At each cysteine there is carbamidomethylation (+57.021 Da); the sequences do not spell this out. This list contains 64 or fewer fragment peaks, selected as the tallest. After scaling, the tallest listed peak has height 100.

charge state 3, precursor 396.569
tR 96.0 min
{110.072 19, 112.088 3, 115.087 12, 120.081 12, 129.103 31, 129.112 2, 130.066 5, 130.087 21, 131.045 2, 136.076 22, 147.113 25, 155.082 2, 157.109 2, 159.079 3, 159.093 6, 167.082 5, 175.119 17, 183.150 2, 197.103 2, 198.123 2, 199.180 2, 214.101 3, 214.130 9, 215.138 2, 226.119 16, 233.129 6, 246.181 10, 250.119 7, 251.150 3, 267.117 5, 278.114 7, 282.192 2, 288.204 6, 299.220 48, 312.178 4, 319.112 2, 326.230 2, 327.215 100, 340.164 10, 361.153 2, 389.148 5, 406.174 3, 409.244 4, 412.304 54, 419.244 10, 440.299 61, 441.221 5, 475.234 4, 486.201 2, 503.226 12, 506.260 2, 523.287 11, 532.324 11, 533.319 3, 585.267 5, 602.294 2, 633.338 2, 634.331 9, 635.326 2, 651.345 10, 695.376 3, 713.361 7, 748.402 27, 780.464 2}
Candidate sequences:
* RGLIPQNYVK | 0.99
Modifications: none | Chemical formula: C54H90N16O14 | Share of listed intensity explained: 72% | Bonds covered: 8 of 9 | Source protein: Rho GTPase-activating protein 10 (ARHGAP10, A1A4S6) | Protein's organism: Homo sapiens | Stretches of unproven order: R1-G2
Annotated peaks:
147.113 → y(1)
246.181 → y(2)
409.244 → y(3)
523.287 → y(4)
651.345 → y(5)
748.402 → y(6)
214.130 → b(2)
327.215 → b(3)
440.299 → b(4)
129.103 → y(1)-H2O
130.087 → y(1)-NH3
506.260 → y(4)-NH3
197.103 → b(2)-NH3
129.112 → a(1)
299.220 → a(3)
412.304 → a(4)
198.123 → PQ-CO internal
226.119 → PQ internal
250.119 → NY-CO internal
278.114 → NY internal
340.164 → PQN internal
406.174 → QNY internal
503.226 → PQNY internal
602.294 → PQNYV internal
112.088 → R-NH3 immonium
136.076 → Y immonium

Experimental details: This one is from Homo sapiens. The sample: strain: HEK293T; material: cells; method: Q Exactive, data-dependent MS/MS. Protein cleavage by trypsin. These are HCD spectra.